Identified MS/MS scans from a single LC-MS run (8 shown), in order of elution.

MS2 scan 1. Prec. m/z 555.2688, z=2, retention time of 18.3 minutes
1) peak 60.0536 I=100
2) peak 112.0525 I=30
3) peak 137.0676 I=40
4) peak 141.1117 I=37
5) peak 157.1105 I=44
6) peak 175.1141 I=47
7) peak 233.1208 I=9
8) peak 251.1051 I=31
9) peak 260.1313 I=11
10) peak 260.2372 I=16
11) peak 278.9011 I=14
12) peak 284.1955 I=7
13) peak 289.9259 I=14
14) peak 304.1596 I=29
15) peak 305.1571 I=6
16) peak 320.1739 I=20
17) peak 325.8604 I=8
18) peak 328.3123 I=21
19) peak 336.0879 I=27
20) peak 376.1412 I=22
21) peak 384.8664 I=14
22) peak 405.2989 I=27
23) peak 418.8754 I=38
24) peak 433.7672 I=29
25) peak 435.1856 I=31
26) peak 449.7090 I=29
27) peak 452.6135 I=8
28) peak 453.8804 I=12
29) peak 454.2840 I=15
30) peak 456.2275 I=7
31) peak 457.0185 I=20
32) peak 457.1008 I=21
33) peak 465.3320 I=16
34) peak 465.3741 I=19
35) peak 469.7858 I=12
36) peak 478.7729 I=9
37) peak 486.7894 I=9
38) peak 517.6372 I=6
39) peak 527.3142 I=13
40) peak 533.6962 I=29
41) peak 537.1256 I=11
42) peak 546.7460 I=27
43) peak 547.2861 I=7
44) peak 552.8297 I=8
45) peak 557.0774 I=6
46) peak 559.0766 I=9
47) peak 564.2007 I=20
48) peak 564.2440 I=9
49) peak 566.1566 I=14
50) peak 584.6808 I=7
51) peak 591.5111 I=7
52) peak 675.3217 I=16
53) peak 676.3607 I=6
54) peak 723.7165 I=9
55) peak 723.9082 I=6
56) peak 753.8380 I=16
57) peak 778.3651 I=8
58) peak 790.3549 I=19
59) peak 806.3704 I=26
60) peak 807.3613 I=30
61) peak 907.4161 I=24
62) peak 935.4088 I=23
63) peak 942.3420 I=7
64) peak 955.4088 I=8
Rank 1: RYDEIEER - probable, 90%
Formula: C46H72N14O18
Monoisotopic mass: 1108.5149 Da
Residues whose order the peaks leave open: R1-Y2, I5-E6
Peak annotations: 304.16 [y2]; 546.75 [precursor-NH3++]; 806.37 [b6]; 907.42 [a7]; 935.41 [b7]; 320.17 [b2]; 790.35 [y6]; 675.32 [y5]; 564.24 [b4]

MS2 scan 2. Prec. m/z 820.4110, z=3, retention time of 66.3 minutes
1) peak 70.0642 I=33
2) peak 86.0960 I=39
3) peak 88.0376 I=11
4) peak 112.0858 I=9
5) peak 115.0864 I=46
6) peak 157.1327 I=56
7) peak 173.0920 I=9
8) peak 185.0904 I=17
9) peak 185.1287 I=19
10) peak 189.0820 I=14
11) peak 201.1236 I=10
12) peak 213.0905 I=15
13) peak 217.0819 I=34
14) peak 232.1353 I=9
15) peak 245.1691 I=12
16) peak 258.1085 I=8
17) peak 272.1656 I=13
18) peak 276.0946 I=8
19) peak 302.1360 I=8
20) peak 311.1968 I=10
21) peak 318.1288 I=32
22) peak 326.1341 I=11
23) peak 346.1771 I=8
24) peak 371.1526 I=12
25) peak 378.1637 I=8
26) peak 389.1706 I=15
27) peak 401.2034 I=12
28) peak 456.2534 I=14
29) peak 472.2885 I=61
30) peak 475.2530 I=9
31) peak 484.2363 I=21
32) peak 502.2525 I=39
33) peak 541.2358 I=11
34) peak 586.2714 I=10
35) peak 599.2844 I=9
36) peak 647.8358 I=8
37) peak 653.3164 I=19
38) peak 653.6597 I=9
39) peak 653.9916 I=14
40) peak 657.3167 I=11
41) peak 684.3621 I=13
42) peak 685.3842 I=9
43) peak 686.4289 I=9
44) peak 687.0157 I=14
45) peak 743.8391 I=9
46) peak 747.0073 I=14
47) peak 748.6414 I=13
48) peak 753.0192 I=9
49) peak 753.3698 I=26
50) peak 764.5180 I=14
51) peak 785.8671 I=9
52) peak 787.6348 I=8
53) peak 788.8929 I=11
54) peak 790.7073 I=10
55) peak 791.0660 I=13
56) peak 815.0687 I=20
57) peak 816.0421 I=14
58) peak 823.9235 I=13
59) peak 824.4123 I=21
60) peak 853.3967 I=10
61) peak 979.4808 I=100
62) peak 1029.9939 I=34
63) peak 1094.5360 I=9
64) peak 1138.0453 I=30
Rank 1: ALSETPDVAESGDRFTVPDPTVR - probable, 90%
Formula: C105H167N29O39
Monoisotopic mass: 2458.1976 Da
Residues whose order the peaks leave open: A1-L2, P6-V8, A9-V17, P18-D19, P20-R23
Peak annotations: 979.48 [y18++]; 472.29 [y4]; 157.13 [a2]; 502.25 [b5]; 86.10 [immonium L/I]; 217.08 [SE internal]; 1029.99 [y19++]; 70.06 [immonium P]; 318.13 [SET internal]; 1138.05 [y21++]; 484.24 [b5-H2O]; 185.13 [b2]; 272.17 [b3]; 684.36 [y6]; 823.92 [y15++]; 401.20 [b4]; 201.12 [LS internal]; 1094.54 [y20++]; 112.09 [immonium R-NH3]

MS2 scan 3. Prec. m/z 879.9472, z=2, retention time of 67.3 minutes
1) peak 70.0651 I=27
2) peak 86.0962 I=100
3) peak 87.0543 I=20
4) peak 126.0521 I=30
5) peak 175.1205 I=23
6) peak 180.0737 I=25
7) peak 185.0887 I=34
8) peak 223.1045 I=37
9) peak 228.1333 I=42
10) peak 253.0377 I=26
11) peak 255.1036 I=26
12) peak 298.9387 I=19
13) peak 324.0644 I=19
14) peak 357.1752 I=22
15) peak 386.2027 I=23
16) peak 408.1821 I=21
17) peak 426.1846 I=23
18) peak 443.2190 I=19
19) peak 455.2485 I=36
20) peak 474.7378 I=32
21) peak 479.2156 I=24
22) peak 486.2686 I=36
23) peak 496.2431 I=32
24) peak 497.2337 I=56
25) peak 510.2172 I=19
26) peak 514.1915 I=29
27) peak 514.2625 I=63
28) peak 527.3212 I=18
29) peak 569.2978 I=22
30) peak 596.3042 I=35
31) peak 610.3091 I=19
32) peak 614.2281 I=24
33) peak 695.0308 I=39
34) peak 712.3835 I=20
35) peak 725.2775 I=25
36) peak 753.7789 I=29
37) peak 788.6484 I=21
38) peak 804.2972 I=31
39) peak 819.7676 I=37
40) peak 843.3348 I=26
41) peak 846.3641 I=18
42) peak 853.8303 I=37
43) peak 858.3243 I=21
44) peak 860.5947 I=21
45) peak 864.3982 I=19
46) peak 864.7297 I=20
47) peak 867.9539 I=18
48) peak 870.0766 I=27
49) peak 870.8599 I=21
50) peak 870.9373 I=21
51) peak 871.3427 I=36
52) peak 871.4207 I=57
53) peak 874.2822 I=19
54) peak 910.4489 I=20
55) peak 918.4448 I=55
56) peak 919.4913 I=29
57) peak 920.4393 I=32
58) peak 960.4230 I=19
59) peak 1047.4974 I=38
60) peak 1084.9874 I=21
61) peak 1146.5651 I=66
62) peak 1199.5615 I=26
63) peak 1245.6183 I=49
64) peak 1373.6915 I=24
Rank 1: LNASGAVVEELDTDAVR - secure, 99%
Formula: C73H123N21O29
Monoisotopic mass: 1757.8796 Da
Residues whose order the peaks leave open: L1-N2, A3-S4, E10-V16
Peak annotations: 86.10 [immonium L/I]; 1146.57 [y10]; 514.26 [b6]; 871.42 [precursor-NH3++]; 497.23 [b6-NH3]; 918.44 [y8]; 1245.62 [y11]; 228.13 [b2]; 1047.50 [y9]; 486.27 [a6]; 596.30 [b7-NH3]; 496.24 [b6-H2O]; 1373.69 [y13]; 386.20 [b4]; 175.12 [y1]; 870.94 [precursor-H2O++]; 87.05 [immonium N]; 443.22 [b5]

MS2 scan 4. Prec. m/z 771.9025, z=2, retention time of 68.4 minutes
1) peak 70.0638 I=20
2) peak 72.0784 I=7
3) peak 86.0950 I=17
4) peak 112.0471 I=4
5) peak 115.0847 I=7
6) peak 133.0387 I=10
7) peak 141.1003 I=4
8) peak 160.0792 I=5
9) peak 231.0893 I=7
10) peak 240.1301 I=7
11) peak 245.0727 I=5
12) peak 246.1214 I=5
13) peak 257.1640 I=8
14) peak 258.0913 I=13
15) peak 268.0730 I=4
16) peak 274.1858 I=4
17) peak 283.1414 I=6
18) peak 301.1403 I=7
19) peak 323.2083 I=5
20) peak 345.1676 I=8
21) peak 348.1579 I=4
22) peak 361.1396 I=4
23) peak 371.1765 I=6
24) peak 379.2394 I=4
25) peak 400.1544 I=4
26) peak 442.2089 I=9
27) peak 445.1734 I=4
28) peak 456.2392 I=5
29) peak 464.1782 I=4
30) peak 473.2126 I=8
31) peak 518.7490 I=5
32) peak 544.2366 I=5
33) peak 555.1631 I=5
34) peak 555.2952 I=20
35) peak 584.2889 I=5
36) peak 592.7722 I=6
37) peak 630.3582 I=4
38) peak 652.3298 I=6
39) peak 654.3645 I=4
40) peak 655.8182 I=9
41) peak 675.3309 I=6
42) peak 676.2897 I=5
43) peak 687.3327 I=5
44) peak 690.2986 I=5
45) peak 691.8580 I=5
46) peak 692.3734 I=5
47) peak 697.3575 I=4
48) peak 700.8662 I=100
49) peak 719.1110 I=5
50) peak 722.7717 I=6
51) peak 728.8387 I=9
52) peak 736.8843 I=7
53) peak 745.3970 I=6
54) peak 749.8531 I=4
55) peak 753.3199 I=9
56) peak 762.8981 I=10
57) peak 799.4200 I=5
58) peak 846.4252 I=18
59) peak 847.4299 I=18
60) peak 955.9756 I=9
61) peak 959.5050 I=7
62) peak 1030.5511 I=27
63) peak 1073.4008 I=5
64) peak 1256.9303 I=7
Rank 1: AAPC[+57.0215]IALTDDAGLVR - secure, 99%
Formula: C65H111N19O22S
Monoisotopic mass: 1541.7872 Da
Residues whose order the peaks leave open: C4-I5, D10-L13, V14-R15
Peak annotations: 700.87 [y13++]; 1030.55 [y10]; 70.06 [immonium P]; 555.30 [PC[+57.0215]IAL internal]; 847.43 [y8 isotope]; 846.43 [y8]; 86.10 [immonium L/I]; 258.09 [PC[+57.0215] internal]; 762.90 [precursor-H2O++]; 442.21 [APC[+57.0215]I internal]; 257.16 [y2-NH3]; 72.08 [immonium V]; 959.51 [y9]; 115.08 [a2]; 240.13 [b3]; 745.40 [y7]; 652.33 [y12++]; 584.29 [b6]; 691.86 [y13-H2O++]; 630.36 [y6]; 274.19 [y2]; 697.36 [b7]

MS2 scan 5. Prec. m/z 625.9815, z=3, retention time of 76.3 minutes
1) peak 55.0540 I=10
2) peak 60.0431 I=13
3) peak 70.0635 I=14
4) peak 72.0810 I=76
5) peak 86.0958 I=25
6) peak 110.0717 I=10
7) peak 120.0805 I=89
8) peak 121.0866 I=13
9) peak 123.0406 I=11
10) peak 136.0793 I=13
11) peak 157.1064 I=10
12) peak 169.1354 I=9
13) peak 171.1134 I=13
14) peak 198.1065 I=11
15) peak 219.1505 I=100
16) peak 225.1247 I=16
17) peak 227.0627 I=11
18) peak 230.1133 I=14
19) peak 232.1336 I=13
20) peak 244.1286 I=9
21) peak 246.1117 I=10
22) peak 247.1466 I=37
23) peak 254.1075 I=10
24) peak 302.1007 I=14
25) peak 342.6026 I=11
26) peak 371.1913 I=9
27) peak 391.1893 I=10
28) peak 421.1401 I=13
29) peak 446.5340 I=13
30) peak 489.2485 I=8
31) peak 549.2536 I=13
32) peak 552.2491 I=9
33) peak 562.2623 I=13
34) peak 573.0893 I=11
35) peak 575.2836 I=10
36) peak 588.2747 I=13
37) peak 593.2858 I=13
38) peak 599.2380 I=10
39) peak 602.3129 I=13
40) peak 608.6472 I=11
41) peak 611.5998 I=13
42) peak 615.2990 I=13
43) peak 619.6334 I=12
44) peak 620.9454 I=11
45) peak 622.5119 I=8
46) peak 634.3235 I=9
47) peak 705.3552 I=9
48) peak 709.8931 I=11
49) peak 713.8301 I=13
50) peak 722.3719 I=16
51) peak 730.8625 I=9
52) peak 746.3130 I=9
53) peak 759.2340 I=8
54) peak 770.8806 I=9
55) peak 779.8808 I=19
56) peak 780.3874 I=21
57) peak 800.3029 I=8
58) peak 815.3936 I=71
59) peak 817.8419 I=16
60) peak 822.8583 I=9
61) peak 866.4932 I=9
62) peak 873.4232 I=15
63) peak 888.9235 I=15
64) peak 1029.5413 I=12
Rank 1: VFADDGELYDHINVLR - probable, 90%
Formula: C84H126N22O27
Monoisotopic mass: 1874.9163 Da
Residues whose order the peaks leave open: D5-L8, D10-R16
Peak annotations: 219.15 [a2]; 120.08 [immonium F]; 72.08 [immonium V]; 815.39 [y14++]; 247.15 [b2]; 86.10 [immonium L/I]; 780.39 [y13++ isotope]; 779.88 [y13++]; 722.37 [y12++]; 888.92 [y15++]; 302.10 [ADD internal]; 1029.54 [y8]; 110.07 [immonium H]; 866.49 [y7]; 770.88 [y13-H2O++]

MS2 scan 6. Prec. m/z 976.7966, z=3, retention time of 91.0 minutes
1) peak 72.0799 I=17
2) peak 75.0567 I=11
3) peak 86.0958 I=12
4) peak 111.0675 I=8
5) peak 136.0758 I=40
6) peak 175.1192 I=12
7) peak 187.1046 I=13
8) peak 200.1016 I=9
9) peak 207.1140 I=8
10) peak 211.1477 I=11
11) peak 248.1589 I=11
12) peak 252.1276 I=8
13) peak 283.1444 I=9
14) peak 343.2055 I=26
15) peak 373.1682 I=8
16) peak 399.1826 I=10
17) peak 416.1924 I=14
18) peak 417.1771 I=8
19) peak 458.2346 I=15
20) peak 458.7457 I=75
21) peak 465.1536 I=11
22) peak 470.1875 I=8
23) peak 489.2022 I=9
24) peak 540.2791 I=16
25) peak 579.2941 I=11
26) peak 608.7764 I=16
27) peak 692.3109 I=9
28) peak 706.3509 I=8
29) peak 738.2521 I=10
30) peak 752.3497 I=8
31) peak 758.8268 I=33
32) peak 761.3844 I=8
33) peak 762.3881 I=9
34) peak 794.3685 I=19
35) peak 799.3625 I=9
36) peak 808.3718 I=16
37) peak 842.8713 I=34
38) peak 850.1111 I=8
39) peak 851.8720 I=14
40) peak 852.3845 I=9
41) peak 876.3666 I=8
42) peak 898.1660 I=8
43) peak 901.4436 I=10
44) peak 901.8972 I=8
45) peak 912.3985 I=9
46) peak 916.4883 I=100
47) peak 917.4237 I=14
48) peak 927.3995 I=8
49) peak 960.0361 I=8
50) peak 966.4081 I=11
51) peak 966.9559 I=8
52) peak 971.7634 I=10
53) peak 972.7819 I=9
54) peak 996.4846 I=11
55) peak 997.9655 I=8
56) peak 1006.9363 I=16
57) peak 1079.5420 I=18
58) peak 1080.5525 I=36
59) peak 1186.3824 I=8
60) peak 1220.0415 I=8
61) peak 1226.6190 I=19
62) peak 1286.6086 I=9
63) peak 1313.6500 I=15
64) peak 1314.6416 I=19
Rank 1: EAQIHSISEGYADDVSFYPITFDPAR - probable, 90%
Formula: C132H190N32O44
Monoisotopic mass: 2927.3614 Da
Residues whose order the peaks leave open: E1-H5, S6-A12, P19-I20, T21-F22, P24-A25
Peak annotations: 916.49 [y8]; 458.75 [y8++]; 136.08 [immonium Y]; 842.87 [b16-H2O++]; 758.83 [b14++]; 343.21 [y3]; 1226.62 [y10]; 1079.54 [y9]; 72.08 [immonium V]; 1006.94 [b18++]; 540.28 [y9++]; 808.37 [b15++]; 458.23 [y4]; 1313.65 [y11]; 851.87 [b16++]; 86.10 [immonium L/I]; 175.12 [y1]; 579.29 [b5]; 200.10 [AQ internal]; 762.39 [b7-NH3]; 799.36 [b15-H2O++]; 1286.61 [b12]; 692.31 [b13-H2O++]; 761.38 [b7-H2O]; 706.35 [y6]

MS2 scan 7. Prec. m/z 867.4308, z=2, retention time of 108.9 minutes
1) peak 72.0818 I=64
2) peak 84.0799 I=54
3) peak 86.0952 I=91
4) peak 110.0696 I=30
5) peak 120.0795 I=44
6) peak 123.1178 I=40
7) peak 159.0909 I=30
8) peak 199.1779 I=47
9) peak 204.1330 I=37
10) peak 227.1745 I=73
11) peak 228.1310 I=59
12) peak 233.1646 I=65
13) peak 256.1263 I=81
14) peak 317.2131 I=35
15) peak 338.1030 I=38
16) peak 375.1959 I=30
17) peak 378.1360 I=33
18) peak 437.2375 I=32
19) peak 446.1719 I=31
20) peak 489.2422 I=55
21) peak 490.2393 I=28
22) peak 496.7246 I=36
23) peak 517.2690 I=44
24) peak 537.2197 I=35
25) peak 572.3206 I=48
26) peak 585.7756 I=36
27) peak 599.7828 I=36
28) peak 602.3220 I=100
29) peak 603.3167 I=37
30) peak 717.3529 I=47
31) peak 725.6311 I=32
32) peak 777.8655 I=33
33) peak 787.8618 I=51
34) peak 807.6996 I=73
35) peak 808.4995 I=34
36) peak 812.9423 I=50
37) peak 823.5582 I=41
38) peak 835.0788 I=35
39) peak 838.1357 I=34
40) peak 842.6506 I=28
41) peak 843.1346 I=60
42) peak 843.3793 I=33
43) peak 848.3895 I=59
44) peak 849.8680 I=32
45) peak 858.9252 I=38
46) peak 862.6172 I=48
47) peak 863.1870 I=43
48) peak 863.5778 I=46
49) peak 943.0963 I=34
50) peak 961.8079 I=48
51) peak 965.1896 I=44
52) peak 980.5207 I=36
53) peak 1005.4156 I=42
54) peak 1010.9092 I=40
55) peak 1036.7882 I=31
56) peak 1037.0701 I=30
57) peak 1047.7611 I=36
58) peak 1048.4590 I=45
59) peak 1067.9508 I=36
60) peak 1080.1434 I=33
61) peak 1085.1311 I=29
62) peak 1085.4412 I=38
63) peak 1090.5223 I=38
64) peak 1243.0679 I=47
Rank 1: SPAFLQELMDLGEQR - probable, 90%
Formula: C75H120N20O25S
Monoisotopic mass: 1732.8454 Da
Residues whose order the peaks leave open: S1-A3, F4-Q6, E7-L8, G12-R15
Peak annotations: 602.32 [y5]; 86.10 [immonium L/I]; 256.13 [b3]; 848.39 [y7]; 228.13 [a3]; 489.24 [y4]; 717.35 [y6]; 120.08 [immonium F]; 1090.52 [y9]; 858.93 [precursor-NH3++]

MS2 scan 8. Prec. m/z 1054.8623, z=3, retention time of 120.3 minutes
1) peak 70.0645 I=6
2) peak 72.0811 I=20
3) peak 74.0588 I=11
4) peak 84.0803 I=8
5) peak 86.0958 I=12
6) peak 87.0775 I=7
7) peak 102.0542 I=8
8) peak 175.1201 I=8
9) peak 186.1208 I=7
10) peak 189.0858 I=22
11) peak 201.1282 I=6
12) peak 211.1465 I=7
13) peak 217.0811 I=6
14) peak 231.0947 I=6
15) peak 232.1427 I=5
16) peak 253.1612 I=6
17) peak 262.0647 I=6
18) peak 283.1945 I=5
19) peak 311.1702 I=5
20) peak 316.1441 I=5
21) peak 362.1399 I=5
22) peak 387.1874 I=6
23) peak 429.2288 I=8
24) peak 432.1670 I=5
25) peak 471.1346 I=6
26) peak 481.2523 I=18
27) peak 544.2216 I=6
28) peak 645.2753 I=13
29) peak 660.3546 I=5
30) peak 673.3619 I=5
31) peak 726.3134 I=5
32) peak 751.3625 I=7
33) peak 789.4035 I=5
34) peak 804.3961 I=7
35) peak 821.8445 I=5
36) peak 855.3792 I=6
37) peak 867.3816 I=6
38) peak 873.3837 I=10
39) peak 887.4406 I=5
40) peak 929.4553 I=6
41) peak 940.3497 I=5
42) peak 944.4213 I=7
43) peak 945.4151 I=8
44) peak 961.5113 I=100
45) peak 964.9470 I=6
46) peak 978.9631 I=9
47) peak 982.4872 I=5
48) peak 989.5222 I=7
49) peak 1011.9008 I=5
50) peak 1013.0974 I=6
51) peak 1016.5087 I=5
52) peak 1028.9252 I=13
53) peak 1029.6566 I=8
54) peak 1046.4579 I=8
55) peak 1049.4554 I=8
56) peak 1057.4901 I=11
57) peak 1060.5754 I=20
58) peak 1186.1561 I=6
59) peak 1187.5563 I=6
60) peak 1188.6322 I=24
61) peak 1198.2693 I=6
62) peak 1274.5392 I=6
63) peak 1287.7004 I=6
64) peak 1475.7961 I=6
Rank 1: SEIDEAVEAIETLETGSTVQVPLGGDAYLR - probable, 90%
Formula: C136H220N34O52
Monoisotopic mass: 3161.5616 Da
Residues whose order the peaks leave open: S1-E2, I3-A6, V7-E8, E11-G16, S17-T18, P22-L23, G24-L29
Peak annotations: 961.51 [y9]; 1188.63 [y11]; 189.09 [a2]; 1060.58 [y10]; 72.08 [immonium V]; 481.25 [y9++]; 645.28 [b6]; 86.10 [immonium L/I]; 1057.49 [b10]; 74.06 [immonium T]; 873.38 [b8]; 175.12 [y1]; 102.05 [immonium E]; 944.42 [b9]; 751.36 [y7]; 1475.80 [y14]; 217.08 [b2]; 70.06 [immonium P]; 231.09 [ET internal]; 855.38 [b8-H2O]; 1287.70 [y12]

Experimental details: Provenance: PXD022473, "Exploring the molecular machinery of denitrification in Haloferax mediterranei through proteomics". Organism(s): Haloferax mediterranei ATCC 33500. The study characterises the membrane proteome of the haloarchaeon Haloferax mediterranei grown anaerobically with nitrate (denitrifying conditions). Membranes were solubilised with Triton X-100 into micelles, which were enriched for denitrification enzymes by two anion-exchange chromatography steps, and the crude extract and eluates were analysed by LC-MS/MS. Conditions of this sample: strain: R-4 (ATCC 33500); material: membrane fraction (detergent micelles); genotype: wild type; treatment: anaerobic with 50 mM nitrate (denitrifying); time: 6 days anaerobic incubation; medium: 20% salt water with 0.5% yeast extract; extract: Triton X-100 solubilised membrane proteins; method: reversed-phase peptide LC, positive ESI QTOF, Auto MS/MS. Enzymatic digestion was performed using trypsin. Note that fragmentation was by CID.